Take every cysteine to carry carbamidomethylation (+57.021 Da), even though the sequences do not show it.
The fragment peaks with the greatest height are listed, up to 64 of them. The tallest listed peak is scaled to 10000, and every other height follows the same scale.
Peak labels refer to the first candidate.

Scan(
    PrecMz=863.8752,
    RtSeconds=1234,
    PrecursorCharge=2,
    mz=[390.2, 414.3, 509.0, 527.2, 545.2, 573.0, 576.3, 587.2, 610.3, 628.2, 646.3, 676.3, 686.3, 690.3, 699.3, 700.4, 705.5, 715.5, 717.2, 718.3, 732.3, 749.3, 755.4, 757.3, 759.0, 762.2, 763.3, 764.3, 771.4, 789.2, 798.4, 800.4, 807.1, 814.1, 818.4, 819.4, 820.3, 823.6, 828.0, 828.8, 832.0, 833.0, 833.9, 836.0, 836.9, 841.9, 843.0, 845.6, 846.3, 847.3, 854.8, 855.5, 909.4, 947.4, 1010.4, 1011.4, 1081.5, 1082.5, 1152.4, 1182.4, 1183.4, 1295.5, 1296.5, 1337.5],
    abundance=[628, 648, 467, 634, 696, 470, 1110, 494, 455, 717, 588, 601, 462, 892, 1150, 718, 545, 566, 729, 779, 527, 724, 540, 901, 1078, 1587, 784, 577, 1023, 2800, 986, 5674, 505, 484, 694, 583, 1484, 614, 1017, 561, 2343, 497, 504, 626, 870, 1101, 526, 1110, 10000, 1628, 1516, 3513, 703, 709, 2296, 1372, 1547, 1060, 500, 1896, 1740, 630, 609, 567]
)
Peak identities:
* 390.2 = y4
* 576.3 = y6 +AD
* 705.5 = y7 +E
* 762.2 = y8 +G
* 909.4 = y9 +M[Oxidation]
* 1010.4 = y10 +T
* 1081.5 = y11 +A
* 1182.4 = y12 +T
* 1295.5 = y13 +L
* 820.3 = y17(2+)
* 545.2 = b6
* 646.3 = b7 +T
* 717.2 = b8 +A
* 818.4 = b9 +T
* 1337.5 = b14
* 414.3 = b5-H2O
* 527.2 = b6-H2O
* 628.2 = b7-H2O
* 699.3 = b8-H2O
* 800.4 = b9-H2O
* 947.4 = b10-H2O
* 854.8 = parent-H2O(2+)
* 763.3 = y8 M+1
* 1011.4 = y10 M+1
* 1082.5 = y11 M+1
* 1183.4 = y12 M+1
* 1296.5 = y13 M+1
Top hit: SGASELTATM[Oxidation]GEADGGEK
ID confidence: 99%
Mods: oxidation on M10
Share of listed intensity explained: 43%
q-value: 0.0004
Precursor neutral mass: 1725.736 Da

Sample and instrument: The sample: run type: standard; material: synthetic tryptic peptide pool. The instrument was Orbitrap Fusion ETD, and the fragmentation method was CID. Expect fragment mass errors of up to 0.5 m/z. Sample: chemically synthesised peptides.